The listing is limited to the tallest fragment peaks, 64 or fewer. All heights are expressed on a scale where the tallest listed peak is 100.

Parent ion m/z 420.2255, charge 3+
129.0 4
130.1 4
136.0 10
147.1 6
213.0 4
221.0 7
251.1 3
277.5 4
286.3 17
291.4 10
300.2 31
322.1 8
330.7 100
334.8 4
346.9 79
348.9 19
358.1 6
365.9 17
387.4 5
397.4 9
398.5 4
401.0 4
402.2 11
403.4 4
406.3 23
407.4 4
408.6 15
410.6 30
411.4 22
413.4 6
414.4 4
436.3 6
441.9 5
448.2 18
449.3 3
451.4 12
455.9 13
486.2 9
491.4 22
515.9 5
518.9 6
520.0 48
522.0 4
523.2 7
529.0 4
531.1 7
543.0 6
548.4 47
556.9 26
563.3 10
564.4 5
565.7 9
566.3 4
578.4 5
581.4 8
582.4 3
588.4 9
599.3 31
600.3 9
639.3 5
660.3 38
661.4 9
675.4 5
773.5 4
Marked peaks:
m/z 147.1: y1
m/z 448.2: y4
m/z 563.3: y5
m/z 660.3: y6
m/z 330.7: y6++
m/z 773.5: y7
m/z 387.4: y7++
m/z 451.4: y8++
m/z 520.0: y9++
m/z 346.9: y9+++
m/z 548.4: y10++
m/z 221.0: b2
m/z 358.1: b3
m/z 486.2: b4
m/z 599.3: b5
m/z 300.2: b5++
m/z 348.9: b6++
m/z 406.3: b7++
m/z 455.9: b8++
m/z 491.4: b9++
m/z 556.9: b10++
m/z 130.1: y1-NH3
m/z 397.4: b7-H2O++
m/z 136.0: imm Y
m/z 449.3: y4 13C
m/z 564.4: y5 13C
m/z 600.3: b5 13C
m/z 661.4: y6 13C
Ranked matches:
  YGHKIPDVAMK, 99%
Error: +0.5 ppm; Bonds covered: 10 of 10; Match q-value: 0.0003; Neutral mass: 1257.655 Da; Residues whose order the peaks leave open: none

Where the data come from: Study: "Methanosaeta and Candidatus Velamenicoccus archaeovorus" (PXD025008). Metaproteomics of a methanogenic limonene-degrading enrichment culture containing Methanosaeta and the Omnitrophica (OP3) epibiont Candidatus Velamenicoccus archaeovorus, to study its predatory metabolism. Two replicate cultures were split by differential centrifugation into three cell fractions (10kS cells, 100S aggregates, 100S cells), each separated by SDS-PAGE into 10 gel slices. The sample: run type: fraction series; organism: Methanosaeta and Candidatus Velamenicoccus archaeovorus (enrichment culture); material: cells; medium: methanogenic medium with limonene as carbon source; extract: 10 000 S pellet (10kS cells); fraction: gel slice 10. Proteins were proteolysed with trypsin. Which instrument and fragmentation? LTQ Orbitrap Velos and CID. Fragments were measured at unit resolution, so match them within 0.5 m/z.